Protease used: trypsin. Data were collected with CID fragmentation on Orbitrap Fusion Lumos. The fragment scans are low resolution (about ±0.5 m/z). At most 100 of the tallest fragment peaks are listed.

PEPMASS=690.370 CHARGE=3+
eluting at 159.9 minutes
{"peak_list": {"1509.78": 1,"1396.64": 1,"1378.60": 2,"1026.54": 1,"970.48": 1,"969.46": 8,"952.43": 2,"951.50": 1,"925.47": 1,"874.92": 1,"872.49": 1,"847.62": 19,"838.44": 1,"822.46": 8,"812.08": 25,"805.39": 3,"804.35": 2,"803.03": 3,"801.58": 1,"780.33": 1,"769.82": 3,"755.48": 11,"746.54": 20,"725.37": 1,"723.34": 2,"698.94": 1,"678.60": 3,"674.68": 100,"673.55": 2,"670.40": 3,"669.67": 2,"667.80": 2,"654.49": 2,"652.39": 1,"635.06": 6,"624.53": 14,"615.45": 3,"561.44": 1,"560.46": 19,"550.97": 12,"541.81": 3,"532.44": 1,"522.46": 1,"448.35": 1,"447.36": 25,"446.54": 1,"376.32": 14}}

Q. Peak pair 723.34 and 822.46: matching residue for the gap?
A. A residue mass of 99.07, that of valine (V), matches the observed gap of 99.12.

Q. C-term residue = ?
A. Lysine, i.e. K.

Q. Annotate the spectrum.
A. 376.32 = y1 +K(tmt), 447.36 = y2 +A, 560.46 = y3 +L, 673.55 = y4 +L, 550.97 = y9²⁺, 624.53 = y10²⁺ +F, 723.34 = b6, 822.46 = b7 +V, 969.46 = b8 +F, 1026.54 = b9 +G, 1396.64 = b13, 1509.78 = b14 +L, 755.48 = b14²⁺, 812.08 = b15²⁺ +L, 847.62 = b16²⁺ +A, 541.81 = y9-H2O²⁺, 615.45 = y10-H2O²⁺, 805.39 = b7-NH3, 952.43 = b8-NH3, 746.54 = b14-H2O²⁺, 803.03 = b15-H2O²⁺, 448.35 = y2+i, 561.44 = y3+i, 970.48 = b8+i

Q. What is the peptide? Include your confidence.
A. {"LYNTC(cam)AVFGPDGTLLAK(tmt)": 0.99}

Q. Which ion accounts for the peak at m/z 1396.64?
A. The peak at m/z 1396.64 is the ion b13, which here means the first 13 residues (LYNTCAVFGPDGT), charge 1+.

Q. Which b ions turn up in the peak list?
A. b6, b7, b8, b9, b13, b14, b15 and b16.

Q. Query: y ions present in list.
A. y1, y2, y3, y4, y9 and y10.

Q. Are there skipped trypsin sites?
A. Missed sites: 0.